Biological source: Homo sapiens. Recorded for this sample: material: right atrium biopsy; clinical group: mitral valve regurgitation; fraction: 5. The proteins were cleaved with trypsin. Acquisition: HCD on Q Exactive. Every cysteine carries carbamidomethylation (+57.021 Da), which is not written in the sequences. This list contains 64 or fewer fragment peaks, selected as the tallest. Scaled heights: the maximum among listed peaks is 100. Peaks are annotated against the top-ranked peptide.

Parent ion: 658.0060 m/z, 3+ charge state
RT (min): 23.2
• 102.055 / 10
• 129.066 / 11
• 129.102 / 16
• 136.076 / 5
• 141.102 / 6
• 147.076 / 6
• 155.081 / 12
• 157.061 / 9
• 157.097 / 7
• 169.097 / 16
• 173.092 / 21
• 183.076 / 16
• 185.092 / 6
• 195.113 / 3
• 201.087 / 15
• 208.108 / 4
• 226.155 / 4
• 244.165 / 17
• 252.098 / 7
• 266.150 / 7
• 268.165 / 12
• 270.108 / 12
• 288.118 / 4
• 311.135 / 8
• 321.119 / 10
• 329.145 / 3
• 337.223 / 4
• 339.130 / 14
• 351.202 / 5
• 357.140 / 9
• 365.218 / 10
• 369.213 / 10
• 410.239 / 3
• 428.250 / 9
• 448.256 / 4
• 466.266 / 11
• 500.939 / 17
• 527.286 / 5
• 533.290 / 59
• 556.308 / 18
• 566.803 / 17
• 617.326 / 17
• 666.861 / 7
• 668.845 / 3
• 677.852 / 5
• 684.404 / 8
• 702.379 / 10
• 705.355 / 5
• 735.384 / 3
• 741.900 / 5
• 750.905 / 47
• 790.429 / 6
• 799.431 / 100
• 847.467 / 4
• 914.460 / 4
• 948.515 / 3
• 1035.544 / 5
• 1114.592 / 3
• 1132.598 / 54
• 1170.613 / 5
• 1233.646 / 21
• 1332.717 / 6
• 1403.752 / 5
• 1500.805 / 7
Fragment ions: 102.055: a1; 129.066: int GA; 129.102: y1-H2O; 136.076: Y immonium; 141.102: int PA-CO; 157.097: y3-H2O++; 169.097: int PA; 173.092: a2; 183.076: b2-H2O; 185.092: int SP; 195.113: int PP; 201.087: b2; 226.155: y2-H2O; 244.165: y2; 266.150: int PPA; 268.165: int PAV; 270.108: b3-H2O; 288.118: b3; 357.140: b4-H2O; 365.218: int PPAV; 369.213: int PAVT; 410.239: y4-H2O; 428.250: y4; 466.266: int PPAVT; 556.308: y6; 566.803: y11++; 617.326: y12++; 666.861: y13++; 684.404: y7; 702.379: y14++; 741.900: y15-H2O++; 750.905: y15++; 790.429: y16-H2O++; 799.431: y16++; 847.467: y8; 948.515: y9; 1035.544: y10; 1114.592: y11-H2O; 1132.598: y11; 1233.646: y12; 1332.717: y13; 1403.752: y14; 1500.805: y15
Best match: EASSPPAVTPSTYKGAPSPK
Match probability: 99%
Modified residues: none | Molecular formula: C87H138N22O30 | Calculated monoisotopic mass: 1970.9949 Da | Error: +0.6 ppm | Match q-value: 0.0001 | From protein: Nascent polypeptide-associated complex subunit alpha, muscle-specific form (NACA, E9PAV3) | Residues: 1578-1597 | Species: Homo sapiens